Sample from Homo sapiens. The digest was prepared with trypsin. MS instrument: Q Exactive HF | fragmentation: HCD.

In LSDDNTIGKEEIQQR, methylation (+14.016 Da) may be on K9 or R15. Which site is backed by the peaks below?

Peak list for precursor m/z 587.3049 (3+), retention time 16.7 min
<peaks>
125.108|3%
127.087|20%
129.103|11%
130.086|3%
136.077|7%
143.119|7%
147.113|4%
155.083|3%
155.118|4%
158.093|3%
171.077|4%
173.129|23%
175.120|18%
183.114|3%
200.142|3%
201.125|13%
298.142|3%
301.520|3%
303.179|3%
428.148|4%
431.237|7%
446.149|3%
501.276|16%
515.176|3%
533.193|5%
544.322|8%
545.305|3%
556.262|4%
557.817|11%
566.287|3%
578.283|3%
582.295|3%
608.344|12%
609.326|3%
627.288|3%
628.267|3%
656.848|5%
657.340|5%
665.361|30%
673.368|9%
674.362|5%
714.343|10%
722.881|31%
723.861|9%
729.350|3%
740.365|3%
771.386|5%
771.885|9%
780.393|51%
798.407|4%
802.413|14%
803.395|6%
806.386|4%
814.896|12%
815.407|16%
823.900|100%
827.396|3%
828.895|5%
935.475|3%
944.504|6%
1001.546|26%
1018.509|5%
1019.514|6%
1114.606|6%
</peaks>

The modification lies on K9, hence LSDDNTIGK(+14.02)EEIQQR. Supporting ion data: y1 at 175.120, y5 at 673.368 and y6 at 802.413. Fit: K9, not R15.

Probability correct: 85%
Assigned peaks:
- y1, 175.120
- y2, 303.179
- y3, 431.237
- y4, 544.322
- y5, 673.368
- y6, 802.413
- y7, 944.504
- y8, 1001.546
- y8++, 501.276
- y9, 1114.606
- y9++, 557.817
- y10++, 608.344
- y11++, 665.361
- y12++, 722.881
- y13++, 780.393
- y14++, 823.900
- b2, 201.125
- b13++, 729.350
- y1-NH3, 158.093
- y11-NH3++, 656.848
- y13-H2O++, 771.386
- y13-NH3++, 771.885
- y14-H2O++, 814.896
- b2-H2O, 183.114
- b3-H2O, 298.142
- b6-H2O, 628.267
- a2, 173.129
- int GK(+14.02), 200.142